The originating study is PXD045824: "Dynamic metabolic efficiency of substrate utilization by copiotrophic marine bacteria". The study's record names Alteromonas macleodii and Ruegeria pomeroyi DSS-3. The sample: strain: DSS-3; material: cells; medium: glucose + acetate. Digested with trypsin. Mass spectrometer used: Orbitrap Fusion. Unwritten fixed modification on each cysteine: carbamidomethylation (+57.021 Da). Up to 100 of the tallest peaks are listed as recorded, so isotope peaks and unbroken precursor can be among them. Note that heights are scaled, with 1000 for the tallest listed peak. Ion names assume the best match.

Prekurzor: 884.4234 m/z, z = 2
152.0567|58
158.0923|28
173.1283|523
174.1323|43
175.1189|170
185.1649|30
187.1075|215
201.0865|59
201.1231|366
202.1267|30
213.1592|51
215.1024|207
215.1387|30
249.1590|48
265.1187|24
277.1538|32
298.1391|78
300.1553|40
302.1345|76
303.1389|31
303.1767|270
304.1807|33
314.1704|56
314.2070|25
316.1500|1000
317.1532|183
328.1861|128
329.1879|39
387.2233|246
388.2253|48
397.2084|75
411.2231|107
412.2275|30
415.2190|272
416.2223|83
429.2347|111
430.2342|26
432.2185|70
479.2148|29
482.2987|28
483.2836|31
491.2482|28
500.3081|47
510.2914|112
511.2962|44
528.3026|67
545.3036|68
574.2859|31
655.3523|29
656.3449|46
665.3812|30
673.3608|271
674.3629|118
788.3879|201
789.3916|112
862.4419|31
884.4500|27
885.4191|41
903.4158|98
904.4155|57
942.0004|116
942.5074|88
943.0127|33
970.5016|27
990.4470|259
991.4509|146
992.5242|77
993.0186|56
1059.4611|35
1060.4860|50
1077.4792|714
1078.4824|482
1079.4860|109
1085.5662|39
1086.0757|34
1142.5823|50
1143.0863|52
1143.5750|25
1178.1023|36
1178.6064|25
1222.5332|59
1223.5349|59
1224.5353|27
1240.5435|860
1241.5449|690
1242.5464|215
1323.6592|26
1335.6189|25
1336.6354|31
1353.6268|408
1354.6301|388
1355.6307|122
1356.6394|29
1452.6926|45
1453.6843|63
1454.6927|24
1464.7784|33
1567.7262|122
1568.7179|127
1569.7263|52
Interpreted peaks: 175.12 (y1); 303.18 (y3); 432.22 (y4); 545.30 (y5); 673.36 (y6); 788.39 (y7); 903.42 (y8); 990.45 (y9); 1077.48 (y10); 1240.54 (y11); 1353.63 (y12); 1452.69 (y13); 1567.73 (y14); 201.12 (b2); 316.15 (b3); 415.22 (b4); 528.30 (b5); 1336.64 (b12); 158.09 (y1-NH3); 655.35 (y6-H2O); 1059.46 (y10-H2O); 1222.53 (y11-H2O); 1335.62 (y12-H2O); 298.14 (b3-H2O); 397.21 (b4-H2O); 510.29 (b5-H2O); 173.13 (a2); 387.22 (a4); 500.31 (a5); 185.16 (VL-CO internal); 187.11 (VD-CO internal); 213.16 (VL internal); 215.10 (VD internal); 249.16 (LY-CO internal); 277.15 (LY internal); 300.16 (LEG internal); 314.17 (VDV internal); 328.19 (DVL internal); 491.25 (DVLY internal); 174.13 (a2 isotope); 202.13 (b2 isotope); 304.18 (y3 isotope); 317.15 (b3 isotope); 329.19 (DVL internal isotope); 388.23 (a4 isotope); 416.22 (b4 isotope); 511.30 (b5-H2O isotope); 674.36 (y6 isotope); 789.39 (y7 isotope); 904.42 (y8 isotope); 991.45 (y9 isotope); 1078.48 (y10 isotope); 1079.49 (y10 2nd isotope); 1223.53 (y11-H2O isotope); 1224.54 (y11-H2O 2nd isotope); 1241.54 (y11 isotope); 1242.55 (y11 2nd isotope); 1354.63 (y12 isotope); 1355.63 (y12 2nd isotope); 1356.64 (y12 3rd isotope); 1453.68 (y13 isotope); 1454.69 (y13 2nd isotope); 1568.72 (y14 isotope); 1569.73 (y14 2nd isotope)
Proposed sequence: TVDVLYSSDDQLEGAR - almost certain, 99%
Formula: C74H118N20O30
Calculated monoisotopic mass: 1766.8323 Da
Matched intensity: 87%
Bond coverage: 13 of 15
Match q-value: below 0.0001
Organism: Ruegeria pomeroyi
Precursor neutral mass: 1766.832 Da